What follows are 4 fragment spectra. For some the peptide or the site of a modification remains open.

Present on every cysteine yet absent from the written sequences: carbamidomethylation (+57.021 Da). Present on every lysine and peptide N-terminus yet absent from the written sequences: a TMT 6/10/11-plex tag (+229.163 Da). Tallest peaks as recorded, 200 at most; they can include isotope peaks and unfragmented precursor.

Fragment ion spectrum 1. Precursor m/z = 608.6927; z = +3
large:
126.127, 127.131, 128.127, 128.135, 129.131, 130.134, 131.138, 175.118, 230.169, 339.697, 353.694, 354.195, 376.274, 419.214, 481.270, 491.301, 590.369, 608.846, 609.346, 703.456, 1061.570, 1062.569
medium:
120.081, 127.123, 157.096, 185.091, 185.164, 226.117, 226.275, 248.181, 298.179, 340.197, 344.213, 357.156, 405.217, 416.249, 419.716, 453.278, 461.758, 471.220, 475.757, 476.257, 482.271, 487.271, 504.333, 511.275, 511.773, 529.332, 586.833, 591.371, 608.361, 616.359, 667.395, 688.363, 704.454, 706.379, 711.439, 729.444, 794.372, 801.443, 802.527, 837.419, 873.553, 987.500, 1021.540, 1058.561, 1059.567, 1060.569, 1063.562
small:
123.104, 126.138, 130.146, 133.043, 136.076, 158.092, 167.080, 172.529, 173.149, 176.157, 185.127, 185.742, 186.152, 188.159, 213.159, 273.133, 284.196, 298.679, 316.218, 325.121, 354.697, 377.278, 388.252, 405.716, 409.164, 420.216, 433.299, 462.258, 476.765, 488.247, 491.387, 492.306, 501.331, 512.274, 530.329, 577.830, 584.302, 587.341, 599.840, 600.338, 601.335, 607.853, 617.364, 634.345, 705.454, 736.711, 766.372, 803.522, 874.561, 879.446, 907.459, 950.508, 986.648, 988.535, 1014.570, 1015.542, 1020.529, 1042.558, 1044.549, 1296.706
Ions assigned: none made
Shortlist: not identified

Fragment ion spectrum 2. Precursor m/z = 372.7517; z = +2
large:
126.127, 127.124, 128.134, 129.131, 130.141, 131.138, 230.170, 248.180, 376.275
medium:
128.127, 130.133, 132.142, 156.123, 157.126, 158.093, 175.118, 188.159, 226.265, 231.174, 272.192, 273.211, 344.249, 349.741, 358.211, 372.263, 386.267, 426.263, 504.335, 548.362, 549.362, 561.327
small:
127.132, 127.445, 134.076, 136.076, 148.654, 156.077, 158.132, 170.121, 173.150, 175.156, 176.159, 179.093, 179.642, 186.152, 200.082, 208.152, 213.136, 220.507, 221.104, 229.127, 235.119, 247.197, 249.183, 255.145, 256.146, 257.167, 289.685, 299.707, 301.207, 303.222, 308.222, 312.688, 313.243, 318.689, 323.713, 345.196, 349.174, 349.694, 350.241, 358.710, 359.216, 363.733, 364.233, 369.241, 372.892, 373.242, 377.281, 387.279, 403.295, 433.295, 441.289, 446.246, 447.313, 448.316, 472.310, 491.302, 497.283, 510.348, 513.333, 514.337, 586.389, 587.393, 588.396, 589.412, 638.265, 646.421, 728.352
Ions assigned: none made
Shortlist: no peptide assigned

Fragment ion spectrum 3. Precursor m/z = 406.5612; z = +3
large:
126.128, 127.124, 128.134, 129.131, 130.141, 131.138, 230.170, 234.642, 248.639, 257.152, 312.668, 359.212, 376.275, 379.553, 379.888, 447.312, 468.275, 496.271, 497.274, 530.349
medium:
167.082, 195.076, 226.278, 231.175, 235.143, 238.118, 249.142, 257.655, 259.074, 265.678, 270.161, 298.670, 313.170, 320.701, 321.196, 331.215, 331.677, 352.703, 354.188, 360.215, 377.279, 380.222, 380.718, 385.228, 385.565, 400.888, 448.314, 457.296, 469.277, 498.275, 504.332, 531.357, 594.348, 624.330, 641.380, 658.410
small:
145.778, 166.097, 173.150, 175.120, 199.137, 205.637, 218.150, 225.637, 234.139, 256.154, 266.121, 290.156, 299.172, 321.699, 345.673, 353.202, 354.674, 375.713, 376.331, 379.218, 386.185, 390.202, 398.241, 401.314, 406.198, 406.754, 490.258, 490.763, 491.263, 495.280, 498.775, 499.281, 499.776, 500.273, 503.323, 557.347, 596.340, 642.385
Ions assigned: none made
Shortlist: unassigned

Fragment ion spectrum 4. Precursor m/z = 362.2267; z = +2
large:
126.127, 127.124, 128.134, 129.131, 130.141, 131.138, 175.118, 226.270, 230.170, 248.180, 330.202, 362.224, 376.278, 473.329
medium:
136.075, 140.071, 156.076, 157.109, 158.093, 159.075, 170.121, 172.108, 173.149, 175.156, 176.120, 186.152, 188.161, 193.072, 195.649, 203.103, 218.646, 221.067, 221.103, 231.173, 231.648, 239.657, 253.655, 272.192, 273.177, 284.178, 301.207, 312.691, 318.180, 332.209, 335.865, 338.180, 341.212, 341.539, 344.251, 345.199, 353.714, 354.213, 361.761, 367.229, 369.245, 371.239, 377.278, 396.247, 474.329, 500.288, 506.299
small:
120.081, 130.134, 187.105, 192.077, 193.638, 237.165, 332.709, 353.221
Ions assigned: none made
Shortlist: no confident match

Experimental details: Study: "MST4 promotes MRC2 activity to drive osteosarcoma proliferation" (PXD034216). The sample under study is from Homo sapiens. Sample details: strain: SaOS-2; material: osteosarcoma cells; tmt mix: MST4 overexpression and empty vector control, three replicates each. Digestion was done with trypsin. The peptide ions were fragmented by HCD; the mass spectrometer was Orbitrap Fusion.